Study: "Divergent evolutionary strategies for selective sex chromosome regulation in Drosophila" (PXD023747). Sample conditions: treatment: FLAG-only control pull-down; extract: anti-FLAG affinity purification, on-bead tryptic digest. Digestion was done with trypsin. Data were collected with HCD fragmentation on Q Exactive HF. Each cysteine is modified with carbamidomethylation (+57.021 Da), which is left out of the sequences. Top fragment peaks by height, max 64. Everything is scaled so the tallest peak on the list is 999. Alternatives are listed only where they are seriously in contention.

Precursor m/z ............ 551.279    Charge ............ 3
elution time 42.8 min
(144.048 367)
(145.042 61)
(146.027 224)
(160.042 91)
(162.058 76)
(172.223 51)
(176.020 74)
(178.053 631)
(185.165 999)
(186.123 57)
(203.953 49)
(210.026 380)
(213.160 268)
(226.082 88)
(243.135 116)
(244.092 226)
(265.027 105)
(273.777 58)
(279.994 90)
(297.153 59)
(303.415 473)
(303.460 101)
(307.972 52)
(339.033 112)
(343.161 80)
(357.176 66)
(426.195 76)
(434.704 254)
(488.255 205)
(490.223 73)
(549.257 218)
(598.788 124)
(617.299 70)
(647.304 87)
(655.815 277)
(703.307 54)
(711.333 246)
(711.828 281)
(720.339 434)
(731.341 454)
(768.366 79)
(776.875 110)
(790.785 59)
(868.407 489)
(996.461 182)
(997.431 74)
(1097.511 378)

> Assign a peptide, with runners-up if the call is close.
* VLENVTQHNEANQR (prob. 0.99)

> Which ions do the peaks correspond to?
185.17 a2
213.16 b2
226.08 internal EN-H2O
243.14 internal LE
244.09 internal EN
343.16 internal ENV
357.18 internal LEN
426.20 y7-NH3(2+)
434.70 y7(2+)
488.26 y4
490.22 y8-NH3(2+)
549.26 y9(2+)
598.79 y10(2+)
617.30 y5
647.30 y11-NH3(2+)
655.82 y11(2+)
711.33 y12-H2O(2+)
711.83 y12-NH3(2+)
720.34 y12(2+)
731.34 y6
768.37 y13-NH3(2+)
776.88 y13(2+)
868.41 y7
996.46 y8
1097.51 y9

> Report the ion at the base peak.
Peak m/z 185.165 -> a2: the first 2 residues (VL), charge 1+, minus CO.

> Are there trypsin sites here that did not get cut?
It has none.

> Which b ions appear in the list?
b2.